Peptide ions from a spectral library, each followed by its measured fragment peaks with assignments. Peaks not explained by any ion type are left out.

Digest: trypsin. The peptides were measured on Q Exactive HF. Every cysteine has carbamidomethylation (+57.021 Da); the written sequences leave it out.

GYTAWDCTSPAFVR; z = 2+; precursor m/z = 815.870
120.081	19	immonium F
133.043	5	immonium C(cam)
136.075	49	immonium Y
155.082	9	TA-H2O internal
159.091	45	immonium W
173.093	11	TA internal
175.119	31	y(1)
193.097	55	a(2)
221.091	41	b(2)
258.125	5	AW internal
302.112	7	WD internal
304.129	70	b(3)-H2O
322.139	29	b(3)
375.167	26	b(4)-H2O
572.319	6	y(5)-NH3
589.343	44	y(5)
676.378	33	y(6)
777.423	33	y(7)
937.454	70	y(8)
1052.482	100	y(9)
1238.567	67	y(10)
1309.589	21	y(11)
P(correct): 99%